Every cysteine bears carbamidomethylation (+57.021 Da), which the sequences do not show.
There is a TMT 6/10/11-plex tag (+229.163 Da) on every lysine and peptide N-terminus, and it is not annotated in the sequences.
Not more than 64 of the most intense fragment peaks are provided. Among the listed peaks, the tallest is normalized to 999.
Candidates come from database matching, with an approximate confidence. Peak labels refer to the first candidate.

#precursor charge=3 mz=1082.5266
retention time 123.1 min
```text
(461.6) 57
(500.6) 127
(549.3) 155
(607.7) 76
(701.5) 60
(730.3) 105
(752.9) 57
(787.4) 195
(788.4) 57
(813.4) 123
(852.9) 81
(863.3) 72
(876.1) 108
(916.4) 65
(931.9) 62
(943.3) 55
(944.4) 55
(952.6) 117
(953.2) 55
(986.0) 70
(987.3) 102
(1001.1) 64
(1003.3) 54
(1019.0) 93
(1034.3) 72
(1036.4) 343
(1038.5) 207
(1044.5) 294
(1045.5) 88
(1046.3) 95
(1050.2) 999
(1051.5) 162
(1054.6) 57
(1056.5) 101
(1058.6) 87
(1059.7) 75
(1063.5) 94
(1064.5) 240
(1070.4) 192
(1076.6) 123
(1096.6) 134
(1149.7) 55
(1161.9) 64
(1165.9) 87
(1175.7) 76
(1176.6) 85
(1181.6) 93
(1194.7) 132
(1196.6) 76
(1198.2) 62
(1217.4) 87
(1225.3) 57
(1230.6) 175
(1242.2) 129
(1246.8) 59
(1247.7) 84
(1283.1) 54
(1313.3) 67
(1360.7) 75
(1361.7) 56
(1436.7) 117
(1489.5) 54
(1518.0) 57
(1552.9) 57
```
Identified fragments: 787.4 -> y7 | 916.4 -> y8 | 1175.7 -> y10 | 1246.8 -> y11 | 1360.7 -> y12 | 549.3 -> b5(2+) | 1165.9 -> b17(2+) | 1230.6 -> b18(2+) | 1058.6 -> y9-18 | 500.6 -> b5-98(2+) | 607.7 -> b7-98(2+) | 701.5 -> b9-98(2+) | 730.3 -> b10-98(2+) | 987.3 -> b15-98(2+) | 1313.3 -> b20-18(2+) | 1036.4 -> b15(2+) or b16-98(2+) | 1050.2 -> precursor-98(3+) | 788.4 -> y7 isotope | 1361.7 -> y12 isotope
Sequence: S[Phospho]VKEDTLSTGAEENAVCESPVETVR (75%) or SVKEDTLS[Phospho]TGAEENAVCESPVETVR (10%) or SVKEDT[Phospho]LSTGAEENAVCESPVETVR (5%) or SVKEDTLST[Phospho]GAEENAVCESPVETVR (5%)
From protein: Breast carcinoma-amplified sequence 1 homolog (Bcas1, Q80YN3) | Taxon: Mus musculus

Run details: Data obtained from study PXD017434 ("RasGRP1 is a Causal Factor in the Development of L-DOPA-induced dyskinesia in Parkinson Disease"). Source species: Mus musculus. Experimental condition: material: striatum; treatment: L-DOPA; extract: phosphopeptide enrichment (Fe-NTA). Digested with trypsin. How were the spectra acquired? On Orbitrap Fusion, using CID. MS2 resolution: low (0.5 m/z tolerance).